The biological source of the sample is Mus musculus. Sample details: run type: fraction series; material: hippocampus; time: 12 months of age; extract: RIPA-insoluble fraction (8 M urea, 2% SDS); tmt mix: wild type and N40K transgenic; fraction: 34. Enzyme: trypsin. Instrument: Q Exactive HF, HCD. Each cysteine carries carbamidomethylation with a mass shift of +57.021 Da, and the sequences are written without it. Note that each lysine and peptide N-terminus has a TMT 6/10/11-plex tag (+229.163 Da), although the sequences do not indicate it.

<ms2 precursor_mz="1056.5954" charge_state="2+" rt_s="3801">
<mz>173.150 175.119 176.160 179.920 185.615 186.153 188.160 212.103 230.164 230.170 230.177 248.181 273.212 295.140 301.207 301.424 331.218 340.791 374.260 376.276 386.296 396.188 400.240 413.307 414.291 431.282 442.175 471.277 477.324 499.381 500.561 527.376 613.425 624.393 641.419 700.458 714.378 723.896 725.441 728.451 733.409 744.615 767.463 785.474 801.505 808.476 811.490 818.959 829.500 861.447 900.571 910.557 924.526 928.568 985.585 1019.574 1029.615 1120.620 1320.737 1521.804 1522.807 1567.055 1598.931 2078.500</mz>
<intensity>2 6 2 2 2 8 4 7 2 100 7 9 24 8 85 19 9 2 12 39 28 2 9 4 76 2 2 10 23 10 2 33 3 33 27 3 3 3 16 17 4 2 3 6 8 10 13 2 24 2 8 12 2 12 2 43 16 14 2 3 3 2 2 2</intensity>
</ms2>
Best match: AIINSTVTPNM[Oxidation]TFTK
ID confidence: confident, 99%
Mods: oxidation on M11
Elemental formula: C88[13C]8H160N20[15N]2O28S
Calculated mass: 2111.1702 Da
Error: +2.9 ppm
Intensity explained: 81%
Backbone bonds with an ion: 12 of 14
From protein: Homer protein homolog 3 (Homer3, Q99JP6)
Location: 58-72
Residues the ladder does not order: P9-M11
Peaks accounted for:
230.170  whole tag
301.207  b1
414.291  b2
1019.574  y7-CH4SO
376.276  y1
624.393  y3
527.376  b3
386.296  a2
641.419  b4
829.500  b6
273.212  a1
477.324  y2
728.451  b5
725.441  y4
1029.615  b8
1120.620  y8-CH4SO
811.490  b6-H2O
928.568  b7
910.557  b7-H2O
808.476  y5-CH4SO
499.381  a3
900.571  a7
801.505  a6
212.103  internal PN
700.458  a5
613.425  a4
1522.807  y12-CH4SO M+1
1521.804  y12-CH4SO
1320.737  y10-CH4SO